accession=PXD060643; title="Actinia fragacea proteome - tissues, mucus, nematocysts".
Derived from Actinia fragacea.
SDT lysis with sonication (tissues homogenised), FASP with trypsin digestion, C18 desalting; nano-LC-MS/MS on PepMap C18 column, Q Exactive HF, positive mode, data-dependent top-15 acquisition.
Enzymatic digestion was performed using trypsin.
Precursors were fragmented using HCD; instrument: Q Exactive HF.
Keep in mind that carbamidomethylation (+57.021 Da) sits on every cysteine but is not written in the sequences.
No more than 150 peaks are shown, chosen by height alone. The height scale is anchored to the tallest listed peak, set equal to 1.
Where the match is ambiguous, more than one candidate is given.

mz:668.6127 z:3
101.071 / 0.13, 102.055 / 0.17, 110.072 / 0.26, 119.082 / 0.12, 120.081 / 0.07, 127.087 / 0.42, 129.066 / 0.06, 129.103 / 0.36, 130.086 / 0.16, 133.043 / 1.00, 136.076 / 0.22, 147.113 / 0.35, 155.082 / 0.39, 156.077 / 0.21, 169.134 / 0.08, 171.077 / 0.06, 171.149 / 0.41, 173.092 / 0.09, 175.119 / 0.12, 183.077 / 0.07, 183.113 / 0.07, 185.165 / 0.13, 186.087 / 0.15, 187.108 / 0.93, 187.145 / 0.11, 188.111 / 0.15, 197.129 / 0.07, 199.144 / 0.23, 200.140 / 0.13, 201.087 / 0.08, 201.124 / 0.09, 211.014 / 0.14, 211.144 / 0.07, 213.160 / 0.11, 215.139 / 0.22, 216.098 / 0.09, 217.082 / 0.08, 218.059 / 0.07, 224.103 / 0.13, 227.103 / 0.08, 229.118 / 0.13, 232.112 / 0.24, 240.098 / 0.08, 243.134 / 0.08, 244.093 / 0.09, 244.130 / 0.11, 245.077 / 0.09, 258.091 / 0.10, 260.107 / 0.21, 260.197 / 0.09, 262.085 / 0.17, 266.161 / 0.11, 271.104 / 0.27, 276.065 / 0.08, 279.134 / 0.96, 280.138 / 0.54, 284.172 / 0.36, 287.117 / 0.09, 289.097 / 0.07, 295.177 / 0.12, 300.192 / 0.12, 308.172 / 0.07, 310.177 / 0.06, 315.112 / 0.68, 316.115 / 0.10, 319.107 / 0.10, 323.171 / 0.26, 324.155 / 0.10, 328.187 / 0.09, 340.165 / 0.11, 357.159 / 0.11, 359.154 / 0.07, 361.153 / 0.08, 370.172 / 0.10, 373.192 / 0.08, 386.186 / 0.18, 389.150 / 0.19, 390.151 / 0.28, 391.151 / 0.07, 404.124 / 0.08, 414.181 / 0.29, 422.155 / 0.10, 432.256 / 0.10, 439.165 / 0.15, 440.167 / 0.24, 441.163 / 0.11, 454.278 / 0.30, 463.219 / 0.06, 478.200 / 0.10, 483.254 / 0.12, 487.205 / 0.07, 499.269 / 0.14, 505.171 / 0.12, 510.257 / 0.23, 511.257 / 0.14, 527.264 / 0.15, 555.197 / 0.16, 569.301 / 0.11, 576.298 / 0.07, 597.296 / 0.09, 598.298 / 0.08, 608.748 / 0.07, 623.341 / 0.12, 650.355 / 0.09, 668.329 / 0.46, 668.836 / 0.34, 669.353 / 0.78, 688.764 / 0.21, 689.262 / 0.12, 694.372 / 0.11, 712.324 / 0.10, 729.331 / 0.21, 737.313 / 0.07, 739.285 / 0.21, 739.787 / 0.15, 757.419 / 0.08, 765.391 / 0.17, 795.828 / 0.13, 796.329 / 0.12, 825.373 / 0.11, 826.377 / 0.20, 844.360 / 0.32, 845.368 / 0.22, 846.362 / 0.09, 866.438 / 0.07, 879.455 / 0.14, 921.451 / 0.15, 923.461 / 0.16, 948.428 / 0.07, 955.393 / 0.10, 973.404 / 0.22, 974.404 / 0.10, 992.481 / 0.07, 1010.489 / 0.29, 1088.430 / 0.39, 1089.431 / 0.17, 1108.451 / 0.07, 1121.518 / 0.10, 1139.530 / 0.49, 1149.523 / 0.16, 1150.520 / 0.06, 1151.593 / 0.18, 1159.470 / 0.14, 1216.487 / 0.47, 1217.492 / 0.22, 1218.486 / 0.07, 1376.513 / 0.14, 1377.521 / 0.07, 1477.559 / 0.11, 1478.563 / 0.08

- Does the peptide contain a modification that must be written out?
  No, none.

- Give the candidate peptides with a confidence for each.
    GPCVITCGADEDCDGIHK (secure)

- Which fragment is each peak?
  147.113 y1; 284.172 y2; 454.278 y4; 569.301 y5; 729.331 y6; 844.360 y7; 973.404 y8; 487.205 y8^2+; 1088.430 y9; 1159.470 y10; 1216.487 y11; 608.748 y11^2+; 1376.513 y12; 688.764 y12^2+; 1477.559 y13; 739.285 y13^2+; 795.828 y14^2+; 155.082 b2; 315.112 b3; 414.181 b4; 527.264 b5; 129.103 y1-H2O; 130.086 y1-NH3; 266.161 y2-H2O; 955.393 y8-H2O; 478.200 y8-H2O^2+; 127.087 a2; 287.117 a3; 386.186 a4; 499.269 a5; 244.093 internal GAD; 289.097 internal CGA; 308.172 internal GIH; 316.115 internal ADE; 319.107 internal TCG; 357.159 internal PCV; 373.192 internal CVI; 404.124 internal CGAD; 102.055 imm(E); 110.072 imm(H); 133.043 imm(C(cam)); 689.262 y12^2+ 13C; 739.787 y13^2+ 13C; 796.329 y14^2+ 13C; 845.368 y7 13C; 974.404 y8 13C; 1089.431 y9 13C; 1217.492 y11 13C; 1218.486 y11 13C2; 1377.521 y12 13C; 1478.563 y13 13C

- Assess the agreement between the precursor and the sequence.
  theoretical_mz=668.6134; error=-1.0 ppm.

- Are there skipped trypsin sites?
  It has none.